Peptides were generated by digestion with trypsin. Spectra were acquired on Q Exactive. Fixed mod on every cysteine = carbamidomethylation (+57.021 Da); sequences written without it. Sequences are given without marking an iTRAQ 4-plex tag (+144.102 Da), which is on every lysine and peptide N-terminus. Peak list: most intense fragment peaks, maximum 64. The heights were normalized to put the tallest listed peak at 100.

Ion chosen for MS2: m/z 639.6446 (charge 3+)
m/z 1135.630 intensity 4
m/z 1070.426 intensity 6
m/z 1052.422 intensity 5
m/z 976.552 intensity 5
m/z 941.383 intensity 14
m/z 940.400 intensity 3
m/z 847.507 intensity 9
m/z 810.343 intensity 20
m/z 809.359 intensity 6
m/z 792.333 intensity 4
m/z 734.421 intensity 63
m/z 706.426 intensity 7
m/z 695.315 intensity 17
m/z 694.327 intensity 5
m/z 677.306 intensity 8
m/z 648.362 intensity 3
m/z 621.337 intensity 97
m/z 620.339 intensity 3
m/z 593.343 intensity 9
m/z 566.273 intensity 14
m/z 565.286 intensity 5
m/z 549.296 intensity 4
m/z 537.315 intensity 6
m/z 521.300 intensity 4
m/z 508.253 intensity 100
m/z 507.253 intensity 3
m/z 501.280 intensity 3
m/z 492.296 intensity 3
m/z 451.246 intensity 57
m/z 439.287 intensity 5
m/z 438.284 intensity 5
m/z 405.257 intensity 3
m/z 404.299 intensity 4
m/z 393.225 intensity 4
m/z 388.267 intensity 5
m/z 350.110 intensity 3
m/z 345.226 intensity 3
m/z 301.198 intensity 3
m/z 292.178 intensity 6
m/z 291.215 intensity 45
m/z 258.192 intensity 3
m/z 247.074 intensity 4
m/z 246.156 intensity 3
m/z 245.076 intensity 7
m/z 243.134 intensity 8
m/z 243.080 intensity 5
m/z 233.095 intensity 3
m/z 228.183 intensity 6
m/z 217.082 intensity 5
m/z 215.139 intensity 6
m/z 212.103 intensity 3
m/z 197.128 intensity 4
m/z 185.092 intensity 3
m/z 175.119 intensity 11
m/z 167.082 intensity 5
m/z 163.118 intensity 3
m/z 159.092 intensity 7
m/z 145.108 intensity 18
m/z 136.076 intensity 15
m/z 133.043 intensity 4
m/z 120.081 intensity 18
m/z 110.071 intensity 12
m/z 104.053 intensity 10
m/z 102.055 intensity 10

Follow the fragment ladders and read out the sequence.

The precursor at m/z 639.6446 with charge 3+ has a neutral mass of 1915.912 Da.

Reading the y ions from the C-terminus, with water plus a proton (19.018) as the start:
y1 291.215: +272.197 = K(+144.10)
y2 451.246: +160.031 = C(+57.02)
y3 566.273: +115.027 = tentatively D
y4 695.315: +129.042 = E
y5 810.343: +115.028 = D
y6 941.383: +131.040 = M
y7 1070.426: +129.043 = E
From the final y ion to the whole peptide (MH+): 846.49 = unidentified residues

b ladder, starting at 1.007 for a proton, read from the N-terminus:
b1 292.178: +291.171 = F with the terminal +144.10
b2 393.225: +101.047 = T
b3 508.253: +115.028 = D
b4 621.337: +113.084 = L/I
b5 734.421: +113.084 = L/I
b6 847.507: +113.086 = L/I
b7 976.552: +129.045 = E

These singly charged ions give only part of the sequence: FTDLLLEMDE(115.027 Da)CK. Each L may be isoleucine.

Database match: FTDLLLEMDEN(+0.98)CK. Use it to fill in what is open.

- N(+0.98): calculated 115.027, observed 115.027
The whole peptide comes to 1915.915 Da, against 1915.912 measured.

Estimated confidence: secure
Annotation:
- 102.055: imm(E)
- 104.053: imm(M)
- 120.081: imm(F)
- 133.043: imm(C(cam))
- 145.108: cleaved tag
- 215.139: internal LE-CO
- 217.082: internal TD
- 243.134: internal LE
- 245.076: internal DE
- 247.074: internal MD
- 291.215: y1
- 292.178: b1
- 393.225: b2
- 451.246: y2
- 508.253: b3
- 566.273: y3
- 593.343: a4
- 621.337: b4
- 677.306: y4-H2O
- 695.315: y4
- 706.426: a5
- 734.421: b5
- 792.333: y5-H2O
- 810.343: y5
- 847.507: b6
- 941.383: y6
- 976.552: b7
- 1052.422: y7-H2O
- 1070.426: y7